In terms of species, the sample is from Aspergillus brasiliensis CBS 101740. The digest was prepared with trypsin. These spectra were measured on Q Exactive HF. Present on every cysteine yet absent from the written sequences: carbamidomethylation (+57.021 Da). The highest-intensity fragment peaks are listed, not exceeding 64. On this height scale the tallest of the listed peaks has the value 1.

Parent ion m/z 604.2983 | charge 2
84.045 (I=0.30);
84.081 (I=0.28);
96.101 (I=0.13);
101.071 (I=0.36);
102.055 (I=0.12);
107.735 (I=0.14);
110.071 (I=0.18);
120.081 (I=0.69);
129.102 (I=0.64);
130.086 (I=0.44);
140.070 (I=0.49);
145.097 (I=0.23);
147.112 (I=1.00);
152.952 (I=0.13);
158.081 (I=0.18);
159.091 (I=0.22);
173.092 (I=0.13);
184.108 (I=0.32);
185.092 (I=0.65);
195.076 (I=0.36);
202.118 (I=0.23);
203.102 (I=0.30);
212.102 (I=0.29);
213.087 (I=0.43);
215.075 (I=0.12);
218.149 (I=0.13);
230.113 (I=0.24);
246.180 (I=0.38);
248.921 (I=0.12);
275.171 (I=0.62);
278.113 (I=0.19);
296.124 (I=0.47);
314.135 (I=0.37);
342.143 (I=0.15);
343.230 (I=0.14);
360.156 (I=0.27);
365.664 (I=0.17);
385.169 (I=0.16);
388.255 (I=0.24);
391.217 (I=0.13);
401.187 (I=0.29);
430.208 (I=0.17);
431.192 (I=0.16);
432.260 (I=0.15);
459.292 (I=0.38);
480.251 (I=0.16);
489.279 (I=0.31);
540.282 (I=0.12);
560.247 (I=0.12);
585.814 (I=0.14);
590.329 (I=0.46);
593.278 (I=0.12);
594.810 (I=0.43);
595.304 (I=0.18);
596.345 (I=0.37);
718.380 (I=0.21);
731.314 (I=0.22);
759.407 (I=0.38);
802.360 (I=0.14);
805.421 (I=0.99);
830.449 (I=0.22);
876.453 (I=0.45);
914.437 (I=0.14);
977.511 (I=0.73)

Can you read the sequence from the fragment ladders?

The precursor m/z of 604.2983 at charge 2+ translates to a neutral mass of 1206.582 Da.

We read the y series from the C-terminus, starting from water plus a proton (19.018):
y1 147.112: +128.094 = K
y2 246.180: +99.068 = V
y3 432.260: +186.080 = W
y4 489.279: +57.019 = G
y5 590.329: +101.050 = T
y6 718.380: +128.051 = Q
y7 805.421: +87.041 = S
y8 876.453: +71.032 = A
y9 977.511: +101.058 = T
Subtracting the last y ion from MH+: 230.08 = a gap that fits E + T (order open)

Putting the steps together: <gap 230.08>TASQTGWVK. This is not a full sequence.

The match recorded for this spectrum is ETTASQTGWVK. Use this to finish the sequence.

230.08 Da is ET, whose residues add up to 230.090.
The peptide's calculated mass is 1206.588 Da.

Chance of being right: 0.90
Marked peaks:
  147.11 y1
  246.18 y2
  432.26 y3
  489.28 y4
  590.33 y5
  718.38 y6
  805.42 y7
  876.45 y8
  977.51 y9
  129.10 y1-H2O
  130.09 y1-NH3
  480.25 y9-H2O++
  213.09 b2-H2O
  314.14 b3-H2O
  385.17 b4-H2O
  102.06 a1
  203.10 a2
  595.30 p-H2O++
  84.05 E-H2O immonium
  84.08 K-NH3 immonium
  101.07 Q immonium
  159.09 W immonium